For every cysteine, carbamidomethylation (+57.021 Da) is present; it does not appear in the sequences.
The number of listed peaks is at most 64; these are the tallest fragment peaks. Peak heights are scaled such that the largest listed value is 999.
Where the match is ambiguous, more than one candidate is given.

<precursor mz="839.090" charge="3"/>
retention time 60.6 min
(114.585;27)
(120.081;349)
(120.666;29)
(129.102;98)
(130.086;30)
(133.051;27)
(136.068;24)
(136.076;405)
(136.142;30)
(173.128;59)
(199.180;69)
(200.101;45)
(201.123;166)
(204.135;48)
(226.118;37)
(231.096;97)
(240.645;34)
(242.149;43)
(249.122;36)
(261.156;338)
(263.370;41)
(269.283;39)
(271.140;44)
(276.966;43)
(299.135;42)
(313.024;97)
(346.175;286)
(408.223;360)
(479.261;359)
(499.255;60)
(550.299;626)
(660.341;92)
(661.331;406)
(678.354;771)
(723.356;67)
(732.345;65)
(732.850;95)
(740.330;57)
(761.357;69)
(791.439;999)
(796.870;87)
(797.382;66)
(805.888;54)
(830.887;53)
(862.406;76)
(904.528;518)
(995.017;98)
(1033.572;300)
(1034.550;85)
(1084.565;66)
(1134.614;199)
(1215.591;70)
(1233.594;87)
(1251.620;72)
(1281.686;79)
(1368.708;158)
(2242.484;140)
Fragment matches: 120.081 = imm. F; 129.102 = y1-H2O; 130.086 = y1-NH3; 136.076 = imm. Y; 200.101 = int. QA; 204.135 = y2; 231.096 = int. TE; 242.149 = int. LQ; 249.122 = int. FT; 261.156 = y3; 271.140 = int. QAA; 408.223 = y4; 479.261 = y5; 550.299 = y6; 661.331 = y7-NH3; 678.354 = y7; 791.439 = y8; 904.528 = y9; 1033.572 = y10; 1134.614 = y11; 1281.686 = y12; 1368.708 = y13
Sequences that fit:
#1 [+42.0106]-LSYYPHCLASFTELLQAAFGGK | 90%
Matched intensity: 72%
Measured neutral mass: 2514.248 Da

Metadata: The biological material was derived from Homo sapiens. enzyme=trypsin. Fragmentation method: HCD.